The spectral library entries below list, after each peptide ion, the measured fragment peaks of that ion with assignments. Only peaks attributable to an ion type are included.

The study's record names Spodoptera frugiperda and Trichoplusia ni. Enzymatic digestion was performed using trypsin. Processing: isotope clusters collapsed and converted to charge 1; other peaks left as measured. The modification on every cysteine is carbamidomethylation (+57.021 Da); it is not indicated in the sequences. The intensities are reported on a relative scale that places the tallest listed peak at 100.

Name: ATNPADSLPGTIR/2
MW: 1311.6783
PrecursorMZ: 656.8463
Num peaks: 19
141.102 4 internal PA-CO
155.081 6 b_2-H2O
169.097 2 internal PA
173.092 3 b_2
175.118 3 y_1
212.103 6 internal NP
269.125 7 b_3-H2O
284.124 7 internal PAD
446.272 2 y_4
484.238 2 internal PADSL
526.298 2 y_5-NH3
543.326 60 y_5
562.296 2 y_11-NH3 2+
648.341 2 precursor-NH3 2+
743.444 29 y_7
858.473 39 y_8
929.508 22 y_9
1026.559 100 y_10
1140.594 2 y_11
Confidence in the match: 99%

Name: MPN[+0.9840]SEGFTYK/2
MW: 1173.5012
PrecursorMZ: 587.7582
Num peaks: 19
129.102 5 y_1-H2O
130.086 3 y_1-NH3
136.075 4 Y immonium
147.113 9 y_1
201.105 4 a_2
213.089 5 internal PN[+0.9840]
310.175 4 y_2
344.128 3 b_3
411.224 4 y_3
429.160 1 internal PN[+0.9840]SE
513.230 3 y_9-H2O 2+
615.315 5 y_5
633.248 1 internal PN[+0.9840]SEGF
744.360 2 y_6
831.386 16 y_7
928.404 3 y_8-H2O
946.416 45 y_8
1025.460 4 y_9-H2O
1043.468 100 y_9
Confidence in the match: 99%

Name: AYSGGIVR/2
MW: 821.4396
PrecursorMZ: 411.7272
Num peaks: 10
136.076 100 Y immonium
158.093 7 y_1-NH3
175.119 39 y_1
207.113 56 a_2
235.108 7 b_2
257.161 8 y_2-NH3
315.167 6 internal SGGI
444.293 5 y_4
501.315 15 y_5
588.347 62 y_6
Confidence in the match: 98%

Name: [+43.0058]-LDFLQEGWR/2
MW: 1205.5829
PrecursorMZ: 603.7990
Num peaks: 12
120.081 60 F immonium
129.102 52 a_1
157.098 41 b_1
175.119 20 y_1
272.124 45 b_2
418.220 37 y_3
419.192 11 b_3
547.266 36 y_4
675.324 100 y_5
788.406 69 y_6
935.462 36 y_7
1050.500 61 y_8
Confidence in the match: 85%